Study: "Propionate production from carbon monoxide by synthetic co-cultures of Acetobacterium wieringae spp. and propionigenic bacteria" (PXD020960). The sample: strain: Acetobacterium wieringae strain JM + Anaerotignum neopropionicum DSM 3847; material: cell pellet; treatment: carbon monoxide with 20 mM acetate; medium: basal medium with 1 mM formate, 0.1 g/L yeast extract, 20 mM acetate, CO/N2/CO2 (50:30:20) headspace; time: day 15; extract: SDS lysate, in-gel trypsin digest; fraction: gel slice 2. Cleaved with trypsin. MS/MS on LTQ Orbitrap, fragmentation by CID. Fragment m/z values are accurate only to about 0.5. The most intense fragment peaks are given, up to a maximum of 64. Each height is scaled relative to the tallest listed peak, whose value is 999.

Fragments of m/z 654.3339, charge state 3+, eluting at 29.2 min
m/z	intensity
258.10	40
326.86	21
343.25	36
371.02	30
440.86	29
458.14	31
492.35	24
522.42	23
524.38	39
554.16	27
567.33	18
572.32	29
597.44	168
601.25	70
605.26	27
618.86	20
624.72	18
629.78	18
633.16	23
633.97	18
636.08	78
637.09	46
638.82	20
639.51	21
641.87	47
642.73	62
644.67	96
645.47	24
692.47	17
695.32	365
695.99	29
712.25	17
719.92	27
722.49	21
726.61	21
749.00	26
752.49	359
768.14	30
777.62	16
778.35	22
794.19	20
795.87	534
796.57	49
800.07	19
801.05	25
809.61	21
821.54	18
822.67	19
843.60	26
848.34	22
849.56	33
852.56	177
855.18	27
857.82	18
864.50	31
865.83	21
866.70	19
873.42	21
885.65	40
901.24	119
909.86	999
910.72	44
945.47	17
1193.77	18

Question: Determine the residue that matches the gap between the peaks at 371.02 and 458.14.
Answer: Between the peaks lies a gap of 87.12, matching serine (S), for which the residue mass is 87.03.

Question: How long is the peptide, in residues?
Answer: The peptide is 18 residues long.

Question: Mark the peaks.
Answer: y16++ at 909.86 | y14++ at 795.87 | y12++ at 695.32 | y13++ at 752.49 | y15++ at 852.56 | y10++ at 597.44 | y16-H2O++ or y16-NH3++ at 901.24 | y4 at 524.38 | b5 at 458.14 | b4 at 371.02 | b6 at 572.32 | y7 at 855.18

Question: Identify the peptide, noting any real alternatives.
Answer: AADLSNPVPLKESDFTEK
Confidence in the match: confident, 99%

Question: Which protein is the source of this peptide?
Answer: Ig domain-containing protein (FXB42_07885, A0A5D0WN88, Acetobacterium wieringae), residues 786 to 803.

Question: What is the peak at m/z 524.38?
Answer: What appears at m/z 524.38 is y4, namely the last 4 residues (FTEK), charge 1+.